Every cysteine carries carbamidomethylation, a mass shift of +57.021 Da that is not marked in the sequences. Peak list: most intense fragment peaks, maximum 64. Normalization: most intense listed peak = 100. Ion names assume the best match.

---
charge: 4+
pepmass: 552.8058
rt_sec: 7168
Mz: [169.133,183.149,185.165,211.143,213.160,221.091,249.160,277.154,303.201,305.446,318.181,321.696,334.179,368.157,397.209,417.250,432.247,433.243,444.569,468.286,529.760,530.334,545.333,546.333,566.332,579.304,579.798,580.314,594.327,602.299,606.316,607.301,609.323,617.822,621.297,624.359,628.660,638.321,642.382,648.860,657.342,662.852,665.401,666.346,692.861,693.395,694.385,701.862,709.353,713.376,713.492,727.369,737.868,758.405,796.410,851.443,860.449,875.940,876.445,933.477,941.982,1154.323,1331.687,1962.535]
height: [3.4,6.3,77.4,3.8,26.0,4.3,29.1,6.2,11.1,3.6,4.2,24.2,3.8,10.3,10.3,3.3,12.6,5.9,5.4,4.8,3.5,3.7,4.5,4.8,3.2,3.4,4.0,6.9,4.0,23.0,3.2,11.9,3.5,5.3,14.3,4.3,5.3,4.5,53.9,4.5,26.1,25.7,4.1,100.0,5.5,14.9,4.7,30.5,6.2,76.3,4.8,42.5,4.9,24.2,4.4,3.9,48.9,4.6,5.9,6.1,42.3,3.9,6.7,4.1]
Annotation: int(LP-CO) 183.149, a(2) 185.165, int(LP) 211.143, b(2) 213.160, int(YG) 221.091, int(IY-CO) 249.160, int(IY) 277.154, y(3) 303.201, int(GFL) 318.181, y(6)²⁺ 321.696, int(IYG) 334.179, int(YGF) 368.157, int(PIEG) 397.209, y(4) 432.247, int(VIYG) 433.243, y(5) 545.333, b(5) 546.333, y(11)²⁺ 617.822, y(6) 642.382, y(12)-H2O²⁺ 657.342, a(6) 665.401, y(12)²⁺ 666.346, y(13)-H2O²⁺ 692.861, b(6) 693.395, y(13)²⁺ 701.862, y(14)²⁺ 758.405, y(16)-H2O²⁺ 851.443, y(16)²⁺ 860.449, y(17)-NH3²⁺ 933.477, y(17)²⁺ 941.982, y(12) 1331.687
Candidates, best first: {"LVIYGFLAPVVNELPIEGVK with a calcium ion in place of two protons (+37.947 Da) (unlocalised)": "probable"}
Organism: Bacillus subtilis | Observed mass: 2207.194 Da

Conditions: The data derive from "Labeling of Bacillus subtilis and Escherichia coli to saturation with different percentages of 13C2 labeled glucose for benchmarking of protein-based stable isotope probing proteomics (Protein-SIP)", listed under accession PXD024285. The study covers Escherichia coli and Bacillus subtilis subsp. subtilis 6051-HGW. Cell pellets lysed in SDS/DTT buffer at 95 °C, FASP tryptic digestion; 400-800 ng peptides on C18 precolumn and 50 cm PepMap C18 column, 140 min gradient, Q Exactive Plus, MS1 resolution 70,000, data-dependent MS/MS. The sample: strain: ATCC 6051; material: cells; medium: Bacillus minimal medium with glucose; treatment: glucose-2-13C labeling; dose: 0% 13C2 glucose (natural abundance). The peptides result from digestion with trypsin. Instrument: Q Exactive Plus, HCD.